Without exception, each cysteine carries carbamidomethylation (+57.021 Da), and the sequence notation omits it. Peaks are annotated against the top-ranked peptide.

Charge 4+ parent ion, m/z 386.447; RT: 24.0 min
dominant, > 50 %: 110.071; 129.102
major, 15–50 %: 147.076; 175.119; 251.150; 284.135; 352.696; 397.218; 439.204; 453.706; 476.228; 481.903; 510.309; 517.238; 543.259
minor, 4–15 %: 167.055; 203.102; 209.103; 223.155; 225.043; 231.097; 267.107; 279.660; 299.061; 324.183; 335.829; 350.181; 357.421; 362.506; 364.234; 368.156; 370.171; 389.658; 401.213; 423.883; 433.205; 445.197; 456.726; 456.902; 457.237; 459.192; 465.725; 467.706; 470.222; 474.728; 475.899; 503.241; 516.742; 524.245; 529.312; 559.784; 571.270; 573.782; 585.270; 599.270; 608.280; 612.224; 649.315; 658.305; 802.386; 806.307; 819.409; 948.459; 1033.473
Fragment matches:
- y2, 147.076
- y3, 284.135
- y4, 397.218
- y5, 510.309
- y6 2+, 324.183
- y7 2+, 352.696
- y8, 819.409
- y9, 948.459
- y9 2+, 474.728
- y10 2+, 543.259
- y10 3+, 362.506
- y12 2+, 658.305
- y12 3+, 439.204
- y13 3+, 481.903
- b9, 1033.473
- b9 2+, 517.238
- b10 2+, 573.782
- y9-H2O 2+, 465.725
- int(TE-CO), 203.102
- int(HA), 209.103
- int(HI-CO), 223.155
- int(TE), 231.097
- int(HI), 251.150
- int(EH), 267.107
- int(HIL), 364.234
- int(TEH), 368.156
- imm(H), 110.071
What it could be: {"VKTEHEDGHILHAG": "99%"}
Calculated mass: 1541.7587 Da
Matched intensity: 52%
Bonds covered: 11 of 13
Protein match: Cerberus (CER1, O95813)
Protein's organism: Homo sapiens
Neutral mass: 1541.759 Da

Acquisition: Sampled organism(s): Homo sapiens. The peptide ions were fragmented by HCD.